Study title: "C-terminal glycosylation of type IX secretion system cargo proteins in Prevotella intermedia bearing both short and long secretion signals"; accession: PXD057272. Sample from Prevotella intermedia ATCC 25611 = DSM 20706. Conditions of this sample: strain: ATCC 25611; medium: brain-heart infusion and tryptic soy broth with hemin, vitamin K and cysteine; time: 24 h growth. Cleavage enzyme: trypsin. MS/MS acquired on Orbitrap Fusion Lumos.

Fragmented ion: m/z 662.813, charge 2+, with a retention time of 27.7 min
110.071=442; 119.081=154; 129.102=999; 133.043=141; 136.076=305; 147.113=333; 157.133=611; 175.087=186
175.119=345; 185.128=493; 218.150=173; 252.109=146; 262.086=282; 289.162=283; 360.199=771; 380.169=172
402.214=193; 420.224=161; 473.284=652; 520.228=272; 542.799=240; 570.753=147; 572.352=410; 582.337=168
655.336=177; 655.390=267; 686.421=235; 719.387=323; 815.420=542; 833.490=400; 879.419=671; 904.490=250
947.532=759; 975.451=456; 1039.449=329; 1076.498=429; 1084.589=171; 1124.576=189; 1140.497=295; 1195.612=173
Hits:
#1 ALTC[+57.0215]C[+57.0215]M[+15.9949]VIANR, 99%
Modified residues: carbamidomethylation on C4, carbamidomethylation on C5 and oxidation on M6
Elemental formula: C52H93N17O17S3
Precursor neutral mass: 1323.611 Da
Peak assignments: 175.119 -> y1; 289.162 -> y2; 360.199 -> y3; 473.284 -> y4; 572.352 -> y5; 719.387 -> y6; 879.419 -> y7; 1039.449 -> y8; 520.228 -> y8^2; 1140.497 -> y9; 570.753 -> y9^2; 185.128 -> b2; 655.390 -> y6-CH4SO; 815.420 -> y7-CH4SO; 975.451 -> y8-CH4SO; 1076.498 -> y9-CH4SO; 157.133 -> a2; 262.086 -> int(TC[+57.0215]); 133.043 -> C(cam) immonium